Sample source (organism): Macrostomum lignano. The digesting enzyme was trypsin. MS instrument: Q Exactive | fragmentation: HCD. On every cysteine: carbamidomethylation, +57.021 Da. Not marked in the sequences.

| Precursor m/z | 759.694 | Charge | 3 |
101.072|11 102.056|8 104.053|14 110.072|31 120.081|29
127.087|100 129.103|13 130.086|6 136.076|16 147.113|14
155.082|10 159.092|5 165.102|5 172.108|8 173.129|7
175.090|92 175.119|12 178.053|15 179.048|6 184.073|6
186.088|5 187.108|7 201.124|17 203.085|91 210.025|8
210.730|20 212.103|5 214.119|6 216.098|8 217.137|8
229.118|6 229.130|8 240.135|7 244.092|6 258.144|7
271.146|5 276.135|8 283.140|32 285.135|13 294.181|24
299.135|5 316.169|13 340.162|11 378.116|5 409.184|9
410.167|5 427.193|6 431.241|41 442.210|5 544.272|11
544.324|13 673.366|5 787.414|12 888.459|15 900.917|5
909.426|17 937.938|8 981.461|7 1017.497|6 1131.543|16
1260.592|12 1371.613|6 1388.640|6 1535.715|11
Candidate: AMLSGPGQFQENETNEIHFK 0.99
PTMs: none
Theoretical neutral mass: 2276.0532 Da
Intensity explained: 80%
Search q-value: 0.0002
Residues whose order the peaks leave open: A1-M2, P6-Q8, Q10-E11, N12-E13
Peaks accounted for:
101.072|11[immonium Q] 102.056|8[immonium E] 104.053|14[immonium M] 110.072|31[immonium H] 120.081|29[immonium F]
127.087|100[int(GP-CO)] 129.103|13[y1-H2O] 130.086|6[y1-NH3] 136.076|16[unknown] 147.113|14[y1]
155.082|10[int(GP)] 159.092|5[unknown] 165.102|5[unknown] 172.108|8[unknown] 173.129|7[int(LS-CO)]
175.090|92[a2] 175.119|12[unknown] 178.053|15[unknown] 179.048|6[unknown] 184.073|6[unknown]
186.088|5[int(GQ)] 187.108|7[unknown] 201.124|17[int(LS)] 203.085|91[b2] 210.025|8[unknown]
210.730|20[unknown] 212.103|5[int(GPG)] 214.119|6[unknown] 216.098|8[int(TN)] 217.137|8[unknown]
229.118|6[unknown] 229.130|8[unknown] 240.135|7[int(LSG-H2O)] 244.092|6[int(EN)] 258.144|7[int(LSG)]
271.146|5[unknown] 276.135|8[int(QF)] 283.140|32[int(PGQ)] 285.135|13[int(HF)] 294.181|24[y2]
299.135|5[int(SGPG)] 316.169|13[b3] 340.162|11[int(GPGQ)] 378.116|5[unknown] 409.184|9[unknown]
410.167|5[unknown] 427.193|6[unknown] 431.241|41[y3] 442.210|5[b5-H2O] 544.272|11[unknown]
544.324|13[y4] 673.366|5[y5] 787.414|12[y6] 888.459|15[y7] 900.917|5[y15-NH3 2+]
909.426|17[y15 2+] 937.938|8[y16 2+] 981.461|7[y17 2+] 1017.497|6[unknown] 1131.543|16[y9]
1260.592|12[unknown] 1371.613|6[b13-H2O] 1388.640|6[y11] 1535.715|11[y12]